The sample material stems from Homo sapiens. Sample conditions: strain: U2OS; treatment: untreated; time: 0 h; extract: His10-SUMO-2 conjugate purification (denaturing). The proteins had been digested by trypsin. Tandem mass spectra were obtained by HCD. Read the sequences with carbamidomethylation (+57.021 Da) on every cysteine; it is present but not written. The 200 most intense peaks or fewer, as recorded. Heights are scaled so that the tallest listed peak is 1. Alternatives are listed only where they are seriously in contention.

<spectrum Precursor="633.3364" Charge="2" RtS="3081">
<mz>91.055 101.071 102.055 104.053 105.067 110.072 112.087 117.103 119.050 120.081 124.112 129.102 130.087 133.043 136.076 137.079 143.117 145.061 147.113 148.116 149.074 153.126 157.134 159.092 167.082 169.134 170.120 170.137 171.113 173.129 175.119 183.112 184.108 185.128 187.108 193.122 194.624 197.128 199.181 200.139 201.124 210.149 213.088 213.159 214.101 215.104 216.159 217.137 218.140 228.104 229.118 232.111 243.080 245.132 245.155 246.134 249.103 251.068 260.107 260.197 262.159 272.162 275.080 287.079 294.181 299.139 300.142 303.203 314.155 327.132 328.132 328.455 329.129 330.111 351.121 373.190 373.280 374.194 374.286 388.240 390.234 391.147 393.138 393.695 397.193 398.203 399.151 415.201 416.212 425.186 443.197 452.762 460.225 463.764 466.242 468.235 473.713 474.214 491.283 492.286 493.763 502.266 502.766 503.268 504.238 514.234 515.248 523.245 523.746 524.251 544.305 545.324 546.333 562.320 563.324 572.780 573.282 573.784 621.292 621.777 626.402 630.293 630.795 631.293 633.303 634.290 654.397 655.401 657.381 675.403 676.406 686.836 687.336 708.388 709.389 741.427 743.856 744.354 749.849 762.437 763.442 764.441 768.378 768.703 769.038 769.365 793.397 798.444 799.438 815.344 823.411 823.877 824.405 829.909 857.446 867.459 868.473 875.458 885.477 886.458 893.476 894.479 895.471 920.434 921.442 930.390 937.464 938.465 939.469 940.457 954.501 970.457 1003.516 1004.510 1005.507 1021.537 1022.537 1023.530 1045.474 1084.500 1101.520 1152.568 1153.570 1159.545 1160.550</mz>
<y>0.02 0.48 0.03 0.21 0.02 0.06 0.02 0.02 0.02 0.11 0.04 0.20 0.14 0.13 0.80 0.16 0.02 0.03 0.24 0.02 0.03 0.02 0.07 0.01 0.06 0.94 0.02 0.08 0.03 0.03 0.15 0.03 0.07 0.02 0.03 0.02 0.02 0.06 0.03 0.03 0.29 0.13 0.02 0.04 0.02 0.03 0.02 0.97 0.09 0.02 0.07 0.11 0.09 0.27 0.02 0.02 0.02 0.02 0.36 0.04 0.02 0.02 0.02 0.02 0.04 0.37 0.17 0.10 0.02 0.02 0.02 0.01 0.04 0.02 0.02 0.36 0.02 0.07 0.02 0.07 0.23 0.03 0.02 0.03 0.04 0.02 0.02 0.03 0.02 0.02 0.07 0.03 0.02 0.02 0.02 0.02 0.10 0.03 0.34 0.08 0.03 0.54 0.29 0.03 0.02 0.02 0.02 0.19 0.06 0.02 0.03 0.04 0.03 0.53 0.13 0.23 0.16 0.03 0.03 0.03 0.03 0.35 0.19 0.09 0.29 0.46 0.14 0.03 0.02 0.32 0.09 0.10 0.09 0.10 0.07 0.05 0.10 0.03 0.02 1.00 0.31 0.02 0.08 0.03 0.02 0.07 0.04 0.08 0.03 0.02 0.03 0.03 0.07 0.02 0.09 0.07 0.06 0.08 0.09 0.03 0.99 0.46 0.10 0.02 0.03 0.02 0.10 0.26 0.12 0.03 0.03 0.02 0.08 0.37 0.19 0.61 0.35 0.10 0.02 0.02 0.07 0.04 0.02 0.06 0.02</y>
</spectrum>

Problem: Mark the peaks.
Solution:
101.071 → Q immonium
104.053 → M immonium
129.102 → y1-H2O+
130.087 → y1-NH3+
145.061 → internal-SG
147.113 → y1+
148.116 → y1+ M+1
157.134 → internal-LA-CO
173.129 → internal-SL-CO
183.112 → internal-SL-H2O
185.128 → internal-LA
201.124 → internal-SL
217.137 → a2+
218.140 → a2+ M+1
232.111 → internal-MQ-CO
245.132 → b2+
246.134 → b2+ M+1
260.107 → internal-MQ
272.162 → internal-SLA
303.203 → y3+
373.190 → b3+
374.194 → b3+ M+1
390.234 → y4+
391.147 → internal-MQM
460.225 → internal-QMSL
491.283 → y5+
492.286 → y5+ M+1
502.266 → y10-H2O++
502.766 → y10-H2O++ M+1
503.268 → y10-H2O++ M+2
544.305 → y6-H2O+
562.320 → y6+
563.324 → y6+ M+1
675.403 → y7+
676.406 → y7+ M+1
762.437 → y8+
763.442 → y8+ M+1
764.441 → y8+ M+2
875.458 → y9-H2O+
893.476 → y9+
894.479 → y9+ M+1
1003.516 → y10-H2O+
1004.510 → y10-NH3+
1005.507 → y10-NH3+ M+1
1021.537 → y10+
1022.537 → y10+ M+1
1152.568 → y11+
1153.570 → y11+ M+1

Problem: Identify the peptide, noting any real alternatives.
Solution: LMQMSLATSGVK
Assignment confidence: 99%

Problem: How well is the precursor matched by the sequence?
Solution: The calculated m/z comes out at 633.3332, for an error of +5.0 ppm.

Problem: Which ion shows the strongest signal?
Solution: m/z 762.437 corresponds to y8+, i.e. the last 8 residues (SLATSGVK), charge 1+.